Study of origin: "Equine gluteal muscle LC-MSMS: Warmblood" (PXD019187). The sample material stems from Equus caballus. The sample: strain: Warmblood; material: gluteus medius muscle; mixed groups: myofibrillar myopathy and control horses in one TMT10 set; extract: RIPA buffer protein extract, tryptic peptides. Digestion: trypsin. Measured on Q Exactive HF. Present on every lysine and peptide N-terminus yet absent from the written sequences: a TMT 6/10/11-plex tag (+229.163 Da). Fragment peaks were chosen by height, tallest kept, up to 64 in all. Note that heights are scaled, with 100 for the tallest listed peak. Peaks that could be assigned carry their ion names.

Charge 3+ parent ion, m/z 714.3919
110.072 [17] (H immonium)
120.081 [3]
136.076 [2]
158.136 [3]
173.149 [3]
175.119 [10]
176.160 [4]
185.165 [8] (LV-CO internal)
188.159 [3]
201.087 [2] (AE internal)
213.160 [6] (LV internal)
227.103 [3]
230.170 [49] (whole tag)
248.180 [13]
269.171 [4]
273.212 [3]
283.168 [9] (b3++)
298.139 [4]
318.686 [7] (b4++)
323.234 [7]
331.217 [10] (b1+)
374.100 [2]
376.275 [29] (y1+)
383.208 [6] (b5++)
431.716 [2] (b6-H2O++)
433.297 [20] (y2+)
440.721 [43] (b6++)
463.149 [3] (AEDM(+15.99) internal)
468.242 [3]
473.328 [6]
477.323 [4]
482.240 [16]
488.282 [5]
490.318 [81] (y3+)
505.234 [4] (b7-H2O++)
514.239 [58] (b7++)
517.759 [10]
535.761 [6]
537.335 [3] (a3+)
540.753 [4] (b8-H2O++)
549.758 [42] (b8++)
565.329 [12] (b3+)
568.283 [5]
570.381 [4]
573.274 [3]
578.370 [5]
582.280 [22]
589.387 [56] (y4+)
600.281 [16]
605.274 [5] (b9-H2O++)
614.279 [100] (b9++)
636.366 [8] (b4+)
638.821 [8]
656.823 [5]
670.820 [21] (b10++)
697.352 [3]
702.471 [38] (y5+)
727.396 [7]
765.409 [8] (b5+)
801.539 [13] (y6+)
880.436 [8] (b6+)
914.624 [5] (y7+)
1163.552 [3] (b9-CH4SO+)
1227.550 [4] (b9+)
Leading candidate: TPHAEDM(+15.99)AELVIVGGK - secure, 99%
Modified residues: oxidation on M7
Elemental formula: C88[13C]8H159N21[15N]2O29S
Calculated mass: 2140.1604 Da
Explained intensity: 78%
Bonds covered: 14 of 15
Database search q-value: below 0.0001
Protein match: Cadherin-13 (CDH13, A0A9L0RCK4)
Neutral mass: 2140.154 Da
Stretches of unproven order: P2-H3